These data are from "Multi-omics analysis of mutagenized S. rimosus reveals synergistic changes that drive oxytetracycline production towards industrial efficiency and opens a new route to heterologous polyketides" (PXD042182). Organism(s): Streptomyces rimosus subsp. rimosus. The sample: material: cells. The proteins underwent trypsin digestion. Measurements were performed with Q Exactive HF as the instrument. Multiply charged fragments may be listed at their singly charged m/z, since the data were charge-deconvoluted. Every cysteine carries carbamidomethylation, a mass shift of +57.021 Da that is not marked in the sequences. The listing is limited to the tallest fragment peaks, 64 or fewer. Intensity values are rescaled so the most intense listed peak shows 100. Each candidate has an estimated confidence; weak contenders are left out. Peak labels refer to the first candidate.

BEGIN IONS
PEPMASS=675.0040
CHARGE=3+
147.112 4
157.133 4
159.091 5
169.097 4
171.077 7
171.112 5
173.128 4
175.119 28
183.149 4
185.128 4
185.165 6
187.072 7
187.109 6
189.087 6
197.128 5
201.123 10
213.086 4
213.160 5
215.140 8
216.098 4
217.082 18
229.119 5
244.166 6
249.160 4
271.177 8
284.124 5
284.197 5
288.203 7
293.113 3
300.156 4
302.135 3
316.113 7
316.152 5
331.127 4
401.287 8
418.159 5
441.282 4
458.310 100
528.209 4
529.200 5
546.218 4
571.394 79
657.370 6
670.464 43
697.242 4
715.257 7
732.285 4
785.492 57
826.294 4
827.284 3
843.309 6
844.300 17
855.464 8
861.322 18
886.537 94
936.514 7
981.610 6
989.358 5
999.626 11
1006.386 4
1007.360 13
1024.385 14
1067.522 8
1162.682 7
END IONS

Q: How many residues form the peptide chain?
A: Length: 18 residues.

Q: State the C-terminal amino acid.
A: Arginine [R].

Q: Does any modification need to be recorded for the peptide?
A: Nope.

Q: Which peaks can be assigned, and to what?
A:
175.12: y1 +R
288.20: y2 +L
401.29: y3 +I
458.31: y4 +G
571.39: y5 +L
670.46: y6 +V
785.49: y7 +D
886.54: y8 +T
999.63: y9 +L
1162.68: y10 +Y
217.08: b2 +TD
331.13: b3 +N
418.16: b4 +S
546.22: b5 +Q
732.29: b7 +GE
861.32: b8 +E
1024.39: b9 +Y
271.18: y2-NH3
441.28: y4-NH3
981.61: y9-H2O
528.21: b5-H2O
715.26: b7-NH3
843.31: b8-H2O
844.30: b8-NH3
1006.39: b9-H2O
1007.36: b9-NH3
189.09: a2
171.11: internal-LG
185.17: internal-VL-CO
187.07: internal-GE
197.13: internal-LT-H2O
213.16: internal-VL
215.14: internal-LT
216.10: internal-SQ
284.20: internal-LGI
293.11: internal-EY
316.11: internal-GEE
316.15: internal-TDV

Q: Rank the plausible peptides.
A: TDNSQGEEYLTDVLGILR
Posterior probability: 99%

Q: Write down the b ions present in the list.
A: b2, b3, b4, b5, b7, b8 and b9.